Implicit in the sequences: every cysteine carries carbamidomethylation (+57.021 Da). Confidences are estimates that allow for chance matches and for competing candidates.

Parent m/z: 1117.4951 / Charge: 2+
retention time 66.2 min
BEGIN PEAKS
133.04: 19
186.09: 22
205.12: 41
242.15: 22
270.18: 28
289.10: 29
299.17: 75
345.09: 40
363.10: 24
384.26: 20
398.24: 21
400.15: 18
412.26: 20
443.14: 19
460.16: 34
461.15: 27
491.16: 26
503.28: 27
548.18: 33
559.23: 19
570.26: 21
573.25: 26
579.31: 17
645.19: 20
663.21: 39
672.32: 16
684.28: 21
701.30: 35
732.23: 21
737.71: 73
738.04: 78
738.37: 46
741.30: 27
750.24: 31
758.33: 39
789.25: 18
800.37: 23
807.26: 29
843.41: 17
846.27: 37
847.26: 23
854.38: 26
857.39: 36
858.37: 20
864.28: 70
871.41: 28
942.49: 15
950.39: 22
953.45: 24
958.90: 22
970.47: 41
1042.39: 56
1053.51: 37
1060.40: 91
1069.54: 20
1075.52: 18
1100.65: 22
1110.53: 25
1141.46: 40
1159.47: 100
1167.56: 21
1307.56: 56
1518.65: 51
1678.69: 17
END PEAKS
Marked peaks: 205.12 -> y2 +VS, 503.28 -> y5 +QGI, 1075.52 -> y10, 363.10 -> b3 +DSC, 491.16 -> b4 +Q, 548.18 -> b5 +G, 663.21 -> b6 +D, 750.24 -> b7 +S, 807.26 -> b8 +G, 864.28 -> b9 +G, 1060.40 -> b11 +PV, 1159.47 -> b12 +V, 345.09 -> b3-H2O, 645.19 -> b6-H2O, 732.23 -> b7-H2O, 789.25 -> b8-H2O, 846.27 -> b9-H2O, 847.26 -> b9-NH3, 1042.39 -> b11-H2O, 1141.46 -> b12-H2O, 270.18 -> internal GIV, 299.17 -> internal GQL, 398.24 -> internal QGIV, 412.26 -> internal LQGI, 460.16 -> internal CNGQ, 461.15 -> internal CQGD, 133.04 -> immonium C(cam)
Likeliest peptide: DSCQGDSGGPVVCNGQLQGIVS [99%]
Modifications: only the fixed ones
Monoisotopic mass: 2232.9739 Da
Explained intensity: 48%
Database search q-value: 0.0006
Termini: one end was not made by the enzyme

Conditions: The analysed material came from Homo sapiens. Sample details: strain: IM-9; material: cells; genotype: overexpression of HA-PTTG1; treatment: anti-HA immunoprecipitation (bait HA-PTTG1); extract: anti-HA agarose immunoprecipitate, SDS-PAGE gel bands. Proteins were digested with trypsin. Instrument: LTQ Orbitrap; fragmentation: HCD.